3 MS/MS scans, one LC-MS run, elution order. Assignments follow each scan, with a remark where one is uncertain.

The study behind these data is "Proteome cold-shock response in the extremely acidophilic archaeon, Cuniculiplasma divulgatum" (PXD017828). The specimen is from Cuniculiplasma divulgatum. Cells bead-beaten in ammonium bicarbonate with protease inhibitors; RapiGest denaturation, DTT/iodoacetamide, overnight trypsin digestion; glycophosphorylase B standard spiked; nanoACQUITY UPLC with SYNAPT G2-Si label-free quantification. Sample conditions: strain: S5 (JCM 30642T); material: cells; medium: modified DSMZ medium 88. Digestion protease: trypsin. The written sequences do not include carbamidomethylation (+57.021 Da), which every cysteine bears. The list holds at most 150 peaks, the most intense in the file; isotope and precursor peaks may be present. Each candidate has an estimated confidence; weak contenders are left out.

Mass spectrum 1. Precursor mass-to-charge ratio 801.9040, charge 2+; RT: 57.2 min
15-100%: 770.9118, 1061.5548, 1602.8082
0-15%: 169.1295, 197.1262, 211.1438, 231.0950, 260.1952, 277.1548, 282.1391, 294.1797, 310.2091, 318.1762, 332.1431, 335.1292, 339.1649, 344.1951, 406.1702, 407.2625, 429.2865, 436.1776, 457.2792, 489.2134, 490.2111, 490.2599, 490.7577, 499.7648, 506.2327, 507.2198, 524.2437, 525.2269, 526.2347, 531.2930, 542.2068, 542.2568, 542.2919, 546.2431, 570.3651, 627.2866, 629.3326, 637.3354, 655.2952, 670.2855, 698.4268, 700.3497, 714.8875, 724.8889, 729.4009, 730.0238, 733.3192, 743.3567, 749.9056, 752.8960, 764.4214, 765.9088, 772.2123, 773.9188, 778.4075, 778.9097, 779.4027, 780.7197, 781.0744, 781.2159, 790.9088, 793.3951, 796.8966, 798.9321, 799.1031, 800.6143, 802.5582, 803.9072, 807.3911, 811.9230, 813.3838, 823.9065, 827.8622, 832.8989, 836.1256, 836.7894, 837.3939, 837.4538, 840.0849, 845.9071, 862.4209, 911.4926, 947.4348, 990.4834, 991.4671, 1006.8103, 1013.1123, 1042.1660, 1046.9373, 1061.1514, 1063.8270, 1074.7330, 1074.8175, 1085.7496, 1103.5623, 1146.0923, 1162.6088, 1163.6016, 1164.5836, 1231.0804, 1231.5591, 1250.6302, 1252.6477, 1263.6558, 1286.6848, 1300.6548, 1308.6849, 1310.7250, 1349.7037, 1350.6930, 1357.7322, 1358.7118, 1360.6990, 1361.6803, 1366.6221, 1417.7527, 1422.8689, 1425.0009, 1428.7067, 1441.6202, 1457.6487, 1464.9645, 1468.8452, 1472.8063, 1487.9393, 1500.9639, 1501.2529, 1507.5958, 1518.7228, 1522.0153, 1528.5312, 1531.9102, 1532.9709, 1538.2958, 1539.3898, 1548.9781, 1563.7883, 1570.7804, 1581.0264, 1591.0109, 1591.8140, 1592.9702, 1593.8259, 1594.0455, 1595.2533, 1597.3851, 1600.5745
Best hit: ANGPTTPEADEILFK [low]
Ions assigned:
y2-NH3	277.1548
y2	294.1797
y3	407.2625
b6-H2O	524.2437
b6-NH3	525.2269
b6-NH3 isotope	526.2347
b6	542.2568
y13-H2O^2+	700.3497
y6	764.4214
p-NH3^2+	793.3951
y9	1061.5548
y10	1162.6088
y11	1263.6558
y12	1360.6990
p	1602.8082

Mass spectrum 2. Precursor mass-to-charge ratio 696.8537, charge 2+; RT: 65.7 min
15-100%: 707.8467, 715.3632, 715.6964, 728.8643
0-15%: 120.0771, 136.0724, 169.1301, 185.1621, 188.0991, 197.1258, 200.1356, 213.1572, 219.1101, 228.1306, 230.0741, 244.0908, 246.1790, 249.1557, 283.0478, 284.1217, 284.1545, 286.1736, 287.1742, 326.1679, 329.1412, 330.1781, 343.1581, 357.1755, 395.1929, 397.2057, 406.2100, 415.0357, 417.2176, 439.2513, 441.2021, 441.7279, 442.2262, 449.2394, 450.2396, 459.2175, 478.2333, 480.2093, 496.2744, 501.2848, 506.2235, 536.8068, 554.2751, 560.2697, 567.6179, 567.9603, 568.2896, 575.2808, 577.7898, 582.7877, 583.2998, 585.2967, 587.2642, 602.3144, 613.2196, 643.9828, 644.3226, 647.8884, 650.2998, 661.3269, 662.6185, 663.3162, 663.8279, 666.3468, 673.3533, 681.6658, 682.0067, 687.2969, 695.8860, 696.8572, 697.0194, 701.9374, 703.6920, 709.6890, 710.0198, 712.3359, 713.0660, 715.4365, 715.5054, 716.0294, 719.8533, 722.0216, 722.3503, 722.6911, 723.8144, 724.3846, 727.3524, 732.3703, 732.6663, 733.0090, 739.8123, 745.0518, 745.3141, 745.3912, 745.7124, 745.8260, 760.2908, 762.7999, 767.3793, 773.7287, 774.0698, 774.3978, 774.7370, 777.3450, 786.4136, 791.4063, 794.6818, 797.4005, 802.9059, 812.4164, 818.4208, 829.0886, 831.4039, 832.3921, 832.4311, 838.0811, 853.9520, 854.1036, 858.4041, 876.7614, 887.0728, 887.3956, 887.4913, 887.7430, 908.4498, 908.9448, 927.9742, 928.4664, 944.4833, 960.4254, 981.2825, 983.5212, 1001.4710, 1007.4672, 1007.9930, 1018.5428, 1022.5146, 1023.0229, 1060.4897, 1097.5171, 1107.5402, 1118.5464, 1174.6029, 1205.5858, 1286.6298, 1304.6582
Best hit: INDYPVELYPVA [very low]
Ions assigned:
a2	200.1356
b2	228.1306
y3	286.1736
y3 isotope	287.1742
b3	343.1581
y4	449.2394
y4 isotope	450.2396
b4	506.2235
y6-H2O	673.3533
p^2+	696.8572
b7	831.4039
y8	887.4913
b8	944.4833
b9	1107.5402
b11-NH3	1286.6298

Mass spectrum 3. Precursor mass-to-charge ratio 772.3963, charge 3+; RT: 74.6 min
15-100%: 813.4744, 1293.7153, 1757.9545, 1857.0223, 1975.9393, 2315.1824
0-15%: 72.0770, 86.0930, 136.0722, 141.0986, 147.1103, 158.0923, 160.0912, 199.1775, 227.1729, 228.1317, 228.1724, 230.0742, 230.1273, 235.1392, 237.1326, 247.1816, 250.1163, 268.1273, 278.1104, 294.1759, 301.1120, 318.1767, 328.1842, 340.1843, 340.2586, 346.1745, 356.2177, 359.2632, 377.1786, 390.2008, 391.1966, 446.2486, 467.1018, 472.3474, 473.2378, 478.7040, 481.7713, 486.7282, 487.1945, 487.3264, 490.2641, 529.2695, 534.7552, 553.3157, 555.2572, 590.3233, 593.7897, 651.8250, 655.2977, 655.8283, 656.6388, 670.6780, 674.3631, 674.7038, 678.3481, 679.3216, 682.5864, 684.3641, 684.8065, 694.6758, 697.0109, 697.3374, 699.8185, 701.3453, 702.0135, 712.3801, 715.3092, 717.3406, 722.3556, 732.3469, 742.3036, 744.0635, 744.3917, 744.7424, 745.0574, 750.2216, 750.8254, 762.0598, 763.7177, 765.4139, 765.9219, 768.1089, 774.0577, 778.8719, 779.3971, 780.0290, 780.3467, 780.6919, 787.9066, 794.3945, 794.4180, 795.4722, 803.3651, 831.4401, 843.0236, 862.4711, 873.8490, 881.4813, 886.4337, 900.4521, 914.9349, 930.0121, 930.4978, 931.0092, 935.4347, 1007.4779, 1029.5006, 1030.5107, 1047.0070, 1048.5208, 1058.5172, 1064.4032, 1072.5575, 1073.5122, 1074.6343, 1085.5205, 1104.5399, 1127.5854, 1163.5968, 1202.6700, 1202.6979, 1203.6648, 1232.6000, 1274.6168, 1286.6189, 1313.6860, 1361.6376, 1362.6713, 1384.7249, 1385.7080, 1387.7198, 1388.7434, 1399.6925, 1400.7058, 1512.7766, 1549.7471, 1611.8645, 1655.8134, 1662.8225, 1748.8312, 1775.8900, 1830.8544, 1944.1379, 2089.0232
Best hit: LIIFGN(+0.98)GGSAADAQHIAAEFVGR [very low] or LIIFGNGGSAADAQ(+0.98)HIAAEFVGR [very low]
Positional isomers that this scan does not fully resolve.
Ions assigned, assuming the first:
y1-NH3	158.0923
a2	199.1775
b2	227.1729
b3	340.2586
b4	487.3264
y6	678.3481
y21^3+	697.0109
y8	862.4711
y18^2+	886.4337
y19^2+	914.9349
y10	1127.5854
y12	1313.6860
b16-NH3	1549.7471
y20	1975.9393
y21	2089.0232
p	2315.1824